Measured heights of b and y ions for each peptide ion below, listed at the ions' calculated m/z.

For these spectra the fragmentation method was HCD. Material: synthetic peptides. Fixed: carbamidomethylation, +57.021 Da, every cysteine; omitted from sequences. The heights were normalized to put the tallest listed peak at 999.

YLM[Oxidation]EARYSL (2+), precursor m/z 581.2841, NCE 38
'738.378','999' <y6>
'609.336','854' <y5>
'885.413','659' <y7>
'277.155','252' <b2>
'538.298','171' <y4>
'132.102','138' <y1>
'219.134','115' <y2>
'998.498','105' <y8>
'424.190','76' <b3>
'780.371','55' <b6>
'390.689','31' <b6++>
'382.197','31' <y3>
'443.210','26' <y7++>
'499.752','13' <y8++>

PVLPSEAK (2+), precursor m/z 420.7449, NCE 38
'197.128','999' <b2>
'531.277','764' <y5>
'218.150','383' <y2>
'644.361','236' <y6>
'434.225','201' <y4>
'147.113','179' <y1>
'347.193','120' <y3>
'310.213','97' <b3>
'743.430','53' <y7>
'266.142','36' <y5++>
'407.265','9' <b4>
'494.297','6' <b5>
'623.340','4' <b6>
'322.684','3' <y6++>

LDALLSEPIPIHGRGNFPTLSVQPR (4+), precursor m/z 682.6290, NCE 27
'888.487','999' <y16++>
'772.425','955' <y21+++>
'300.155','797' <b3>
'734.731','689' <y20+++>
'993.555','577' <y18++>
'229.118','497' <b2>
'662.706','475' <y18+++>
'592.660','466' <y16+++>
'413.239','354' <b4>
'833.799','223' <y23+++>
'810.120','191' <y22+++>
'677.034','160' <b19+++>
'1101.593','145' <y20++>
'783.418','127' <y14++>
'526.324','126' <b5>
'872.142','118' <y24+++>
'714.889','105' <y13++>
'586.331','95' <y5>
'897.515','73' <y8>
'705.720','69' <y19+++>
'449.261','66' <y8++>
'945.029','64' <y17++>
'1058.077','60' <y19++>
'272.172','54' <y2>
'742.398','48' <b7>
'1158.627','47' <y10>
'175.119','42' <y1>
'522.615','35' <y14+++>

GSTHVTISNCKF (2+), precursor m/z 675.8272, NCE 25
'869.419','999' <y7>
'1057.473','593' <b10>
'482.236','535' <b5>
'553.277','501' <y9++>
'593.288','483' <b11++>
'655.287','420' <y5>
'383.167','362' <b4>
'968.487','341' <y8>
'294.181','314' <y2>
'897.442','310' <b9>
'768.371','219' <y6>

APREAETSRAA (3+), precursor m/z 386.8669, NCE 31
'544.278','999' <y10++>
'505.273','718' <y5>
'404.225','505' <y4>
'535.273','490' <b10++>
'454.241','300' <b4>
'525.278','205' <b5>
'495.752','175' <y9++>
'634.315','157' <y6>
'654.321','134' <b6>
'227.624','126' <b4++>
'834.395','97' <y8>
'499.754','95' <b9++>
'317.193','61' <y3>

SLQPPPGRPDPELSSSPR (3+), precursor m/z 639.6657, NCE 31
'794.908','999' <y15++>
'746.381','288' <y14++>
'872.447','255' <y8>
'697.855','162' <y13++>
'201.123','118' <b2>
'329.182','59' <b3>
'646.352','36' <y6>
'533.268','33' <y5>
'858.937','30' <y16++>
'1084.527','18' <y10>
'272.172','13' <y2>
'175.119','13' <y1>
'649.328','10' <y12++>
'446.236','9' <y4>
'436.727','8' <y8++>
'779.897','7' <b15++>
'426.235','4' <b4>

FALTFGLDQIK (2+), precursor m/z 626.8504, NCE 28
'219.113','999' <b2>
'921.504','725' <y8>
'820.456','702' <y7>
'673.388','625' <y6>
'1034.588','366' <y9>
'332.197','233' <b3>
'433.245','169' <b4>
'503.282','131' <y4>
'517.798','93' <y9++>
'616.366','88' <y5>
'1105.625','87' <y10>
'147.113','82' <y1>
'410.732','77' <y7++>
'388.255','51' <y3>
'260.197','41' <y2>
'461.256','40' <y8++>
'580.313','26' <b5>
'553.316','13' <y10++>
'637.334','10' <b6>
'993.504','8' <b9>
'865.445','6' <b8>
'750.419','6' <b7>

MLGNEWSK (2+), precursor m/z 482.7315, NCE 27
'720.331','999' <y6>
'833.415','340' <y7>
'245.132','155' <b2>
'420.224','57' <y3>
'234.145','47' <y2>
'417.211','43' <y7++>
'663.310','40' <y5>
'549.267','26' <y4>
'147.113','21' <y1>
'302.153','14' <b3>
'545.239','4' <b5>
'416.196','3' <b4>
'818.350','1' <b7>
'360.669','1' <y6++>

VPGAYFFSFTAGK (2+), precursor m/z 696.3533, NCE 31
'646.819','999' <y12++>
'904.456','343' <y8>
'1195.578','342' <y11>
'757.388','279' <y7>
'1067.520','251' <y9>
'610.320','188' <y6>
'204.134','147' <y2>
'376.219','130' <y4>
'275.171','115' <y3>
'1138.557','108' <y10>
'197.128','88' <b2>
'325.187','80' <b4>
'523.287','78' <y5>
'1292.631','67' <y12>
'254.150','66' <b3>
'147.113','47' <y1>
'488.250','27' <b5>
'635.319','16' <b6>
'782.387','12' <b7>
'1016.488','9' <b9>
'869.419','9' <b8>
'534.263','6' <y9++>
'1188.572','5' <b11>
'1117.535','3' <b10>
'452.732','2' <y8++>

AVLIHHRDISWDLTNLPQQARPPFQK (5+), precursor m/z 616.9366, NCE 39
'722.378','999' <b12++>
'598.830','883' <y10++>
'284.197','668' <b3>
'171.113','608' <b2>
'616.345','428' <y5>
'971.542','406' <y8>
'147.113','291' <y1>
'843.484','243' <y7>
'471.767','223' <b8++>
'1196.653','183' <y10>
'1099.601','173' <y9>
'550.304','145' <y9++>
'772.446','145' <y6>
'534.340','131' <b5>
'399.556','115' <y10+++>
'528.309','114' <b9++>
'571.825','104' <b10++>
'778.920','94' <b13++>
'275.171','86' <y2>
'519.293','77' <y4>
'422.240','76' <y3>
'422.245','76' <y7++>
'397.281','69' <b4>
'886.466','63' <b15++>
'942.527','54' <b8>
'655.372','51' <y11++>
'664.865','48' <b11++>
'1443.749','47' <b12>
'712.394','45' <y12++>
'486.275','43' <y8++>
'1055.611','40' <b9>
'671.399','40' <b6>
'827.500','39' <b7>
'661.358','22' <b17+++>
'138.089','15' <y2++>

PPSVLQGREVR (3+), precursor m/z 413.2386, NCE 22
'570.828','999' <y10++>
'522.301','187' <y9++>
'482.764','68' <b9++>
'274.187','64' <y2>
'478.785','26' <y8++>
'175.119','22' <y1>
'429.251','20' <y7++>
'195.113','12' <b2>
'494.297','11' <b5>
'403.230','11' <y3>